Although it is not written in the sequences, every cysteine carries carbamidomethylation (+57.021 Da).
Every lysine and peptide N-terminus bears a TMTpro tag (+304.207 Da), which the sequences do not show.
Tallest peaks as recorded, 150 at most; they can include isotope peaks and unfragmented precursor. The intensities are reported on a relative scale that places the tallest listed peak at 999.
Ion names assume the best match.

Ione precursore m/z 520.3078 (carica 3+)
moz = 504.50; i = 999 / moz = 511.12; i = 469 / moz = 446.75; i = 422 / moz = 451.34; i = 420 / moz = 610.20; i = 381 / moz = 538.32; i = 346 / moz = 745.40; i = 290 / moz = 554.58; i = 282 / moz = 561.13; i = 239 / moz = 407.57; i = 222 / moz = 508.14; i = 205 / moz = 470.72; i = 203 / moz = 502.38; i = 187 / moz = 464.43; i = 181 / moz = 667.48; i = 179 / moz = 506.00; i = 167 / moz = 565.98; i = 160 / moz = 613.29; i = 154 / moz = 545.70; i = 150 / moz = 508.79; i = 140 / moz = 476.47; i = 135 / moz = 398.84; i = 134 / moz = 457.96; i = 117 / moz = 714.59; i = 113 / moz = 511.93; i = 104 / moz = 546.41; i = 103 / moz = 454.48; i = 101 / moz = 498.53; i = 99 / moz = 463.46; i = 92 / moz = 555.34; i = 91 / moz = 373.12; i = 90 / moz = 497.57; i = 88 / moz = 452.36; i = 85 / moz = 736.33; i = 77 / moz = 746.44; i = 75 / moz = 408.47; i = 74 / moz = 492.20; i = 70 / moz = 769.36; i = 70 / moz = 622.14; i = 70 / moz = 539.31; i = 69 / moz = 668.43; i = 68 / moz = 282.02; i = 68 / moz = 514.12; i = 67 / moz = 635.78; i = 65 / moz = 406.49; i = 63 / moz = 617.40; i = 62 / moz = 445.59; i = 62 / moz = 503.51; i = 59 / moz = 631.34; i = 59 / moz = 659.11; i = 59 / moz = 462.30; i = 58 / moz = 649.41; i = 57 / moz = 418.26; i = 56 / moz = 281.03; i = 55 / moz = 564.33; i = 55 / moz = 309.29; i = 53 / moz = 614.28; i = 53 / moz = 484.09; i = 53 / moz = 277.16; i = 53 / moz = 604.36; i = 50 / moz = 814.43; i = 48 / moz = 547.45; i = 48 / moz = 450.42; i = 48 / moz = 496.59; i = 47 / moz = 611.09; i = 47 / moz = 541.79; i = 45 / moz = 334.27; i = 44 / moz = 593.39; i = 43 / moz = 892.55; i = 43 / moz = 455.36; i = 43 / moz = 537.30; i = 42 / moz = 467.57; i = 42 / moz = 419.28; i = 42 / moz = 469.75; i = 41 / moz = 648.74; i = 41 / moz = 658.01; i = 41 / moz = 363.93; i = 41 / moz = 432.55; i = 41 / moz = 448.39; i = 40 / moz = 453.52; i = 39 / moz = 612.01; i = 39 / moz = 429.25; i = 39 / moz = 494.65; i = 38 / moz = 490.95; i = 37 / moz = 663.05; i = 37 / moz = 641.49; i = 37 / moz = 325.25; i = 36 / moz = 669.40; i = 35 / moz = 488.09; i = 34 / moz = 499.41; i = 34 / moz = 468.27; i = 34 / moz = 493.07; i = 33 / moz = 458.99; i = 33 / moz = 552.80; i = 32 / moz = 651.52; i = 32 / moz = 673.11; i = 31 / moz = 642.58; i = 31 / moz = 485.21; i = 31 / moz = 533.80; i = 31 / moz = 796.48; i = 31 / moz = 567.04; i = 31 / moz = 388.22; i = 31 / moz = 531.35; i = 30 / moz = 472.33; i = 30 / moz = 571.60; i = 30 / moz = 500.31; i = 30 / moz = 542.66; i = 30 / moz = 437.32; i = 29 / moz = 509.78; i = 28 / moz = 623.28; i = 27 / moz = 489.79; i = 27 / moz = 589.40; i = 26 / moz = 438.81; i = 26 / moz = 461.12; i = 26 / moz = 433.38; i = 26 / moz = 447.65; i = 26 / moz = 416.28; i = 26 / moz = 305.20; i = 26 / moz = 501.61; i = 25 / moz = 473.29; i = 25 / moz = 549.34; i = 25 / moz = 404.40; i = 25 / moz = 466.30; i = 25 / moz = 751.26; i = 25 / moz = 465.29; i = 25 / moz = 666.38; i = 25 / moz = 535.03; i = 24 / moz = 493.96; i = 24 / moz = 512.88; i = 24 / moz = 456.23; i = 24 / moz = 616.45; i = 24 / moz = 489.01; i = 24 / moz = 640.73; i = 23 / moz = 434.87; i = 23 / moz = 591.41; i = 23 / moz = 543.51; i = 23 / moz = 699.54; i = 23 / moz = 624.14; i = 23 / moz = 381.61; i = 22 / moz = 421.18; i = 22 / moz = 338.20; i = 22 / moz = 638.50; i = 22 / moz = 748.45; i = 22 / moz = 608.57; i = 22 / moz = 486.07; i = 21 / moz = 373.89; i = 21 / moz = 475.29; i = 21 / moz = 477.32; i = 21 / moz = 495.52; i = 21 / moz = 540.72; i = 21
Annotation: 373.12 is b4(2+), 398.84 is y4-H2O(2+), 418.26 is b1, 446.75 is b5(2+), 451.34 is y1, 452.36 is y1 13C, 502.38 is b6-H2O(2+), 511.12 is b6(2+), 538.32 is y2, 539.31 is y2 13C, 546.41 is b2, 547.45 is b2 13C, 617.40 is b3, 667.48 is y3, 668.43 is y3 13C, 745.40 is b4, 746.44 is b4 13C, 814.43 is y4, 892.55 is b5
Top hit: IQAQFESK, probability 99%
Chemical formula: C58[13C]14H117N13[15N]4O20
Mass error: +0.2 ppm
Bond coverage: 7 of 7
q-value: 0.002
Protein match: Guanine nucleotide-binding protein G(o) subunit alpha (GNAO1, P09471)
Position in protein: 304-311
Precursor neutral mass: 1557.902 Da
Cleavage: one end was not made by the enzyme
Residues whose order the peaks leave open: none

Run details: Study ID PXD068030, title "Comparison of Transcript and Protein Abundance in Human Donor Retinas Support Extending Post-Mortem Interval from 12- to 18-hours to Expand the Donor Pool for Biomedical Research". The sample originates from Homo sapiens. Conditions of this sample: material: retina (macular punch inferior to fovea); mixed in multiplex: post-mortem interval 12 h and 18 h, 7 donors; fraction: high pH fraction 24% acetonitrile. The protease here was trypsin. Peptides were fragmented with CID and the spectra were recorded on Orbitrap Eclipse. Fragments were measured at unit resolution, so match them within 0.5 m/z.